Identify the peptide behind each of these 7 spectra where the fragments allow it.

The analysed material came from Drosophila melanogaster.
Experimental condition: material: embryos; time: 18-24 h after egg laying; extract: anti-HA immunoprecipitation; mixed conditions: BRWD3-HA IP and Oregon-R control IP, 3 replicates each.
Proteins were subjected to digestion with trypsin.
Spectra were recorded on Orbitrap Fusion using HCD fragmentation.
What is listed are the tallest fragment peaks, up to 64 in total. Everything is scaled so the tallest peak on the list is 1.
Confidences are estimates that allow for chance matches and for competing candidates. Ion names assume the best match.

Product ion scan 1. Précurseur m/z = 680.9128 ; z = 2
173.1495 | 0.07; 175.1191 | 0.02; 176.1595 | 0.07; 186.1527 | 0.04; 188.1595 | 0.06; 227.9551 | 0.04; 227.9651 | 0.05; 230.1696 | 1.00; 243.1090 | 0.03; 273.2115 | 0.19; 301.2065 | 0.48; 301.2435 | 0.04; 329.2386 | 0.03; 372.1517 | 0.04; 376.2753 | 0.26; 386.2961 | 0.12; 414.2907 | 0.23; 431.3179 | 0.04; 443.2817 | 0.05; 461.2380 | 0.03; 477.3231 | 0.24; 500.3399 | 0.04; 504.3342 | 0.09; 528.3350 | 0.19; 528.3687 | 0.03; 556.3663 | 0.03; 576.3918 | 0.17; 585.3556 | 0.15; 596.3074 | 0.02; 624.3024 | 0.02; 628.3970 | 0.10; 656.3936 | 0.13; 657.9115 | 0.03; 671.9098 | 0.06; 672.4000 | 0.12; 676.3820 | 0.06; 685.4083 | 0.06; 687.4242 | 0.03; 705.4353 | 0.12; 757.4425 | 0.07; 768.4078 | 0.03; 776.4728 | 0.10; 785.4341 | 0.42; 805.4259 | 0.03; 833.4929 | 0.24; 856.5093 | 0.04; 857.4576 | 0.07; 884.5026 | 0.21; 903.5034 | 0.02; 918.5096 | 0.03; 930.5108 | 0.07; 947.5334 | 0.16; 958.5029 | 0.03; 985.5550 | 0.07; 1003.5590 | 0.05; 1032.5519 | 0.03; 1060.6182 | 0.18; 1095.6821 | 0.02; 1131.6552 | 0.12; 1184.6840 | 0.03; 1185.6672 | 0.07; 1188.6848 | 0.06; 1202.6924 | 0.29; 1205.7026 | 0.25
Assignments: 376.2753 (y1+); 477.3231 (y2+); 576.3918 (y3+); 705.4353 (y4+); 776.4728 (y5+); 833.4929 (y6+); 947.5334 (y7+); 1060.6182 (y8+); 301.2065 (b1+); 414.2907 (b2+); 528.3350 (b3+); 585.3556 (b4+); 656.3936 (b5+); 785.4341 (b6+); 884.5026 (b7+); 985.5550 (b8+); 687.4242 (y4-H2O+); 930.5108 (y7-NH3+); 768.4078 (b6-NH3+); 273.2115 (a1+); 386.2961 (a2+); 500.3399 (a3+); 628.3970 (a5+); 757.4425 (a6+); 856.5093 (a7+); 671.9098 (precursor-H2O++); 672.4000 (precursor-NH3++); 243.1090 (int. NGA); 372.1517 (int. NGAE); 230.1696 (whole tag)
Best hit: [TMT6plex]-ALNGAEVTK[TMT6plex] - secure
Cleavage: one end was not made by the enzyme

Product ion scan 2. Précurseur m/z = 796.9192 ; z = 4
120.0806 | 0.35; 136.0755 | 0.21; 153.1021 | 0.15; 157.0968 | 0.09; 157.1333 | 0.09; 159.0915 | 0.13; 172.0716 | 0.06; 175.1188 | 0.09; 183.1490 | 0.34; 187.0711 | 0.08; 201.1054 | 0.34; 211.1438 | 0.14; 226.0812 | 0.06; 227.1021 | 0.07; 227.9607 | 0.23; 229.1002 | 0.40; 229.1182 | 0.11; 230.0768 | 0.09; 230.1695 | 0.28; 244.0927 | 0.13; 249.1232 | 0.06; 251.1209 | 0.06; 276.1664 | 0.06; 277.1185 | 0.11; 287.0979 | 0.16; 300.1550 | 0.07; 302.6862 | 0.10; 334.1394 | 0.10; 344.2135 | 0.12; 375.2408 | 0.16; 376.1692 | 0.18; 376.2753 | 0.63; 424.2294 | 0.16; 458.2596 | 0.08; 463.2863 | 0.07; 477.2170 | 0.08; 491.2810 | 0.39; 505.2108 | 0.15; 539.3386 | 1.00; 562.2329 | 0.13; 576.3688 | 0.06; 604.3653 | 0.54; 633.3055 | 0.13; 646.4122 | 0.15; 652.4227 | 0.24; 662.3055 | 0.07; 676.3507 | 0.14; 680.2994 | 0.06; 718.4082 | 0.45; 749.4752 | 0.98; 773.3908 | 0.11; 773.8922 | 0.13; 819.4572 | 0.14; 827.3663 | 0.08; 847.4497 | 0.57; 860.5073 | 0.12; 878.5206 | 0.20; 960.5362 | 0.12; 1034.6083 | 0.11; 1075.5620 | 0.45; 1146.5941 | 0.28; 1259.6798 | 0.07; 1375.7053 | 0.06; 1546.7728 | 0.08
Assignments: 376.2753 (y1+); 539.3386 (y2+); 652.4227 (y3+); 749.4752 (y4+); 375.2408 (y4++); 878.5206 (y5+); 1034.6083 (y7+); 344.2135 (b1+); 491.2810 (b2+); 604.3653 (b3+); 718.4082 (b4+); 847.4497 (b5+); 960.5362 (b6+); 1075.5620 (b7+); 1146.5941 (b8+); 1259.6798 (b9+); 860.5073 (y5-H2O+); 463.2863 (a2+); 576.3688 (a3+); 819.4572 (a5+); 157.0968 (int. GV); 172.0716 (int. NG); 183.1490 (int. PI-CO); 187.0711 (int. DA); 201.1054 (int. PM-CO); 211.1438 (int. PI); 226.0812 (int. NE-H2O); 227.1021 (int. EP); 229.1002 (int. PM); 229.1182 (int. LD); 230.0768 (int. DN); 244.0927 (int. NE); 249.1232 (int. FE-CO); 277.1185 (int. FE); 287.0979 (int. DNG); 300.1550 (int. LDA); 334.1394 (int. FEG); 376.1692 (int. PMF); 505.2108 (int. PMFE); 562.2329 (int. PMFEG); 120.0806 (imm. F); 136.0755 (imm. Y); 230.1695 (whole tag)
Best hit: [TMT6plex]-NFINELDAIDNGVPMFEGVEPIYK[TMT6plex] at M+2 - probable

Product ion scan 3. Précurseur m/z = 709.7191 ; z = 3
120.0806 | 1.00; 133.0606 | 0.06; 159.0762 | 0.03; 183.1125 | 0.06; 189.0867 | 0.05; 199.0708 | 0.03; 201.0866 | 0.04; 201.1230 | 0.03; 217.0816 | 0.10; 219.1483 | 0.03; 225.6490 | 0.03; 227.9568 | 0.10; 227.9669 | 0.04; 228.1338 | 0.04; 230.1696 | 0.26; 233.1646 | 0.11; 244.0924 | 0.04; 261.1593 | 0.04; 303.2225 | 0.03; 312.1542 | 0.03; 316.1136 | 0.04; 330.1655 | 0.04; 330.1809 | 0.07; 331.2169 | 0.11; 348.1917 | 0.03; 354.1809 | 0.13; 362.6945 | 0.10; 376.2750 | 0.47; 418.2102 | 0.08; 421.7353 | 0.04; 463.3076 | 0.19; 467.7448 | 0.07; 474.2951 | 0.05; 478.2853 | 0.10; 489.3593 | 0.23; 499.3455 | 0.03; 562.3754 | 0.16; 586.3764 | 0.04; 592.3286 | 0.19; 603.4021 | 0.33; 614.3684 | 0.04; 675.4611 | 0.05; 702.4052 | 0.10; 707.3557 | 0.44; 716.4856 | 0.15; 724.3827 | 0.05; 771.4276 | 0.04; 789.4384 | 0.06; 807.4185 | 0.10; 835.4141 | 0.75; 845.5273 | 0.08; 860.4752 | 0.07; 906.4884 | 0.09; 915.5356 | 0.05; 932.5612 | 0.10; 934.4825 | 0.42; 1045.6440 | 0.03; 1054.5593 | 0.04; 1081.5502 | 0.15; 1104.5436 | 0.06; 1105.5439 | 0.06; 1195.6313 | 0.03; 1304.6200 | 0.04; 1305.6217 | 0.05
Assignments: 376.2750 (y1+); 463.3076 (y2+); 562.3754 (y3+); 675.4611 (y4+); 474.2951 (b2+); 702.4052 (b4+); 789.4384 (b5+); 860.4752 (b6+); 1104.5436 (b8+); 1304.6200 (b10+); 771.4276 (b5-H2O+); 316.1136 (int. AED); 120.0806 (imm. F); 230.1696 (whole tag); 1105.5439 (b8+ isotope); 1305.6217 (b10+ isotope)
Best hit: [TMT6plex]-LMLDSAEDAEFIVSK[TMT6plex] at M+1 - secure

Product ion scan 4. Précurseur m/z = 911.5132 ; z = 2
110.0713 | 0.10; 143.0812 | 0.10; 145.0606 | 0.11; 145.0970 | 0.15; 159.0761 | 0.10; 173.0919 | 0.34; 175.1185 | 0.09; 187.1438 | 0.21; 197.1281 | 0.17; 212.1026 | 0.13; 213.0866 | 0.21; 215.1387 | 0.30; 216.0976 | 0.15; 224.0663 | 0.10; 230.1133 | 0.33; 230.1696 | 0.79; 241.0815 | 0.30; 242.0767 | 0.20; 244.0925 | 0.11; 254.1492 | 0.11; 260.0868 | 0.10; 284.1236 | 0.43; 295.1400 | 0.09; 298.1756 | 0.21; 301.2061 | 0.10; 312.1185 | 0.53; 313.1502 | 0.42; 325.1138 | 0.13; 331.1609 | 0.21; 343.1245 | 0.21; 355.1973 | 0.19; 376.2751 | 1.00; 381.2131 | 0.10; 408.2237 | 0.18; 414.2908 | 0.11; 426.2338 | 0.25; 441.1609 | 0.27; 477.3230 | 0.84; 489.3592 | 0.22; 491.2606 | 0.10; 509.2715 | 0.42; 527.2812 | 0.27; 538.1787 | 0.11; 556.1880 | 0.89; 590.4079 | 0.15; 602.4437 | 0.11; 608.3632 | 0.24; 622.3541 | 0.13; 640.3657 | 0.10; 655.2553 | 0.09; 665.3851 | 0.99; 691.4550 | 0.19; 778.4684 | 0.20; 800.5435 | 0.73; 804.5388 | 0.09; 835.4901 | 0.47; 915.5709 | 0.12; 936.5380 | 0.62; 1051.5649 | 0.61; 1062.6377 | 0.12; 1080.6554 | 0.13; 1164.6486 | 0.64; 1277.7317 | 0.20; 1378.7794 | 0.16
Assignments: 376.2751 (y1+); 477.3230 (y2+); 608.3632 (y3+); 665.3851 (y4+); 778.4684 (y5+); 835.4901 (y6+); 936.5380 (y7+); 1051.5649 (y8+); 1164.6486 (y9+); 1277.7317 (y10+); 1378.7794 (y11+); 173.0919 (b2+); 230.1133 (b3+); 331.1609 (b4+); 212.1026 (b3-H2O+); 313.1502 (b4-H2O+); 426.2338 (b5-H2O+); 527.2812 (b6-H2O+); 640.3657 (b7-H2O+); 145.0970 (a2+); 159.0761 (int. GT); 187.1438 (int. TL-CO); 197.1281 (int. TL-H2O); 215.1387 (int. TL); 230.1696 (whole tag)
Best hit: TAGTLTIIDTGIGMTK[TMT6plex] - secure

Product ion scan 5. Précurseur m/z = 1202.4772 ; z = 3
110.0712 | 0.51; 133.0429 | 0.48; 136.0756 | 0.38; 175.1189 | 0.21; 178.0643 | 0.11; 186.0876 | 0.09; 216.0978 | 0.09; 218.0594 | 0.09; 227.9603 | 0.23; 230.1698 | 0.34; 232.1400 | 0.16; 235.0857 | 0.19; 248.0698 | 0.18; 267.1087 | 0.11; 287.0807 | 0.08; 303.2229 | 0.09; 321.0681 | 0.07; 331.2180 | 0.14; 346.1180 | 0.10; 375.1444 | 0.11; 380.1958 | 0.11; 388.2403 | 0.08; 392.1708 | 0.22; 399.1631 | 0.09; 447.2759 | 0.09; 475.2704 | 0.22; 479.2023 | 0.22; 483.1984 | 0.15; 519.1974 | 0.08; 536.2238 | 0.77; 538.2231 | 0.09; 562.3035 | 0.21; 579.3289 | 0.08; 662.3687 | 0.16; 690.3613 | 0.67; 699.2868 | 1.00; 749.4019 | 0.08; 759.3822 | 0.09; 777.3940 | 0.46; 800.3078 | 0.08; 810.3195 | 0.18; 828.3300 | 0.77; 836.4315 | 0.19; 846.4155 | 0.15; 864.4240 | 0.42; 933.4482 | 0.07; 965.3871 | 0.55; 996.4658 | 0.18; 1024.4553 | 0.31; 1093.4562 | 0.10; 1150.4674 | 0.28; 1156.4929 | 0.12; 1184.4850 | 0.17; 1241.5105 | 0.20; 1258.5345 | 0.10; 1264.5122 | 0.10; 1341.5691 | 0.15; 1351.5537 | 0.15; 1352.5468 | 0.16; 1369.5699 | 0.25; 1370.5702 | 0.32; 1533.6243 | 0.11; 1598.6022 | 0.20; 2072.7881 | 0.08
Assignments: 175.1189 (y1+); 232.1400 (y2+); 392.1708 (y3+); 479.2023 (y4+); 536.2238 (y5+); 699.2868 (y6+); 828.3300 (y7+); 965.3871 (y8+); 483.1984 (y8++); 1093.4562 (y9+); 1150.4674 (y10+); 1264.5122 (y11+); 1351.5537 (y12+); 1598.6022 (y14+); 331.2180 (b1+); 388.2403 (b2+); 475.2704 (b3+); 562.3035 (b4+); 690.3613 (b5+); 777.3940 (b6+); 864.4240 (b7+); 1024.4553 (b8+); 1184.4850 (b9+); 1241.5105 (b10+); 1369.5699 (b11+); 375.1444 (y3-NH3+); 519.1974 (y5-NH3+); 810.3195 (y7-H2O+); 538.2231 (y9-H2O++); 759.3822 (b6-H2O+); 846.4155 (b7-H2O+); 1352.5468 (b11-NH3+); 303.2229 (a1+); 447.2759 (a3+); 662.3687 (a5+); 749.4019 (a6+); 836.4315 (a7+); 996.4658 (a8+); 1156.4929 (a9+); 1341.5691 (a11+); 186.0876 (int. GQ); 216.0978 (int. SQ); 218.0594 (int. C[Carbamidomethyl]G); 248.0698 (int. SC[Carbamidomethyl]); 267.1087 (int. HE); 321.0681 (int. C[Carbamidomethyl]C[Carbamidomethyl]); 346.1180 (int. C[Carbamidomethyl]GQ); 110.0712 (imm. H); 133.0429 (imm. C(cam)); 136.0756 (imm. Y); 230.1698 (whole tag); 1370.5702 (b11+ isotope)
Best hit: [TMT6plex]-TGSSQSSC[Carbamidomethyl]C[Carbamidomethyl]GQYGSGGSQSC[Carbamidomethyl]SNGQHEYGSC[Carbamidomethyl]GR at M+2 - probable; [TMT6plex]-TGSSQSSC[Carbamidomethyl]C[Carbamidomethyl]GQYGSGGSQ[Deamidated]SC[Carbamidomethyl]SNGQHEYGSC[Carbamidomethyl]GR at M+1 - outside chance

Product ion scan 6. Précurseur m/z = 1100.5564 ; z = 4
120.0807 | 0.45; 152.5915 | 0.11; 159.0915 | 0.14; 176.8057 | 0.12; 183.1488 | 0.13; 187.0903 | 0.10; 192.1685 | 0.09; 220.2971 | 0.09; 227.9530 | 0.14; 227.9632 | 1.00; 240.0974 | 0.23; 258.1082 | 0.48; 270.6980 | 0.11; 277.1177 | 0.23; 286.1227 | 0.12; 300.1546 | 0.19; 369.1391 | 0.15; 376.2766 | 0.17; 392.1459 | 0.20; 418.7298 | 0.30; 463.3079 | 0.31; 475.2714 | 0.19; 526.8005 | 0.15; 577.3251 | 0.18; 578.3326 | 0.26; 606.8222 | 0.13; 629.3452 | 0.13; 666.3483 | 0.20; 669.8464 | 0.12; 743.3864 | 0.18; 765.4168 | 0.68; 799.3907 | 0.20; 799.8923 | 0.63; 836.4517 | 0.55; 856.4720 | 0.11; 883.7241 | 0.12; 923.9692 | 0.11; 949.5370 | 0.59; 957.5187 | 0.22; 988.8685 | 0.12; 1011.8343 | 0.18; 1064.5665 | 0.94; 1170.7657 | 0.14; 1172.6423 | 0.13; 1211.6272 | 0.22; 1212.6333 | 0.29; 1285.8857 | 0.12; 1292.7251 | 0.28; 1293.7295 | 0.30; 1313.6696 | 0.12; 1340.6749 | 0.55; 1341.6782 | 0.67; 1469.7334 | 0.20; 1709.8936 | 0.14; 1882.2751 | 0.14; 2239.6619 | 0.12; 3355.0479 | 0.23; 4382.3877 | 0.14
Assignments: 376.2766 (y1+); 463.3079 (y2+); 578.3326 (y3+); 1292.7251 (y9+); 629.3452 (b4+); 743.3864 (b5+); 856.4720 (b6+); 957.5187 (b7+); 120.0807 (imm. F); 159.0915 (imm. W); 1293.7295 (y9+ isotope)
Best hit: [TMT6plex]-ENGVNLTLTVVDTPGFGDAVDNSNC[Carbamidomethyl]WVPILEYVDSK[TMT6plex] at M+3 - outside chance; [TMT6plex]-ENGVNLTLTVVDTPGFGDAVDNSN[Deamidated]C[Carbamidomethyl]WVPILEYVDSK[TMT6plex] at M+2 - outside chance; [TMT6plex]-ENGVNLTLTVVDTPGFGDAVDN[Deamidated]SNC[Carbamidomethyl]WVPILEYVDSK[TMT6plex] at M+2 - outside chance

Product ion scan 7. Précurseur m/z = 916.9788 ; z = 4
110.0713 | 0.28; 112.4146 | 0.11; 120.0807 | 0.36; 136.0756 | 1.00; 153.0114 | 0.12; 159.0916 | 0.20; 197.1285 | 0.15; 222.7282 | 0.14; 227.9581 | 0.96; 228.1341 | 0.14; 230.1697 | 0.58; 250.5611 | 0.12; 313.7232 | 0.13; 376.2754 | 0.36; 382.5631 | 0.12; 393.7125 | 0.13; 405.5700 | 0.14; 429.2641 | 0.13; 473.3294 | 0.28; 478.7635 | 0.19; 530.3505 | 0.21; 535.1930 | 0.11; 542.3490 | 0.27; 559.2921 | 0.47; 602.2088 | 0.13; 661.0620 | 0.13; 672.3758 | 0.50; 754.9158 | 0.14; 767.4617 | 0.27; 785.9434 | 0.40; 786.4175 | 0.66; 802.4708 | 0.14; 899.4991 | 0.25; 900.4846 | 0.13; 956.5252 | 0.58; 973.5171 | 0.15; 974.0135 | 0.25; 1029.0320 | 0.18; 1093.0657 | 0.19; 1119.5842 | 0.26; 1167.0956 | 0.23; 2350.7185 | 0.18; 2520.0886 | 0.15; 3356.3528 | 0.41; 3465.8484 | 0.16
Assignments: 376.2754 (y1+); 473.3294 (y2+); 530.3505 (y3+); 973.5171 (y14++); 559.2921 (b3+); 672.3758 (b4+); 786.4175 (b5+); 899.4991 (b6+); 956.5252 (b7+); 1119.5842 (b8+); 1029.0320 (y15-NH3++); 1093.0657 (y16-NH3++); 228.1341 (int. IN); 120.0807 (imm. F); 136.0756 (imm. Y); 159.0916 (imm. W); 230.1697 (whole tag); 974.0135 (y14++ isotope)
Best hit: [TMT6plex]-EEAINLGYLTEQQFNDWVRPEQMLGPK[TMT6plex] at M+1 - probable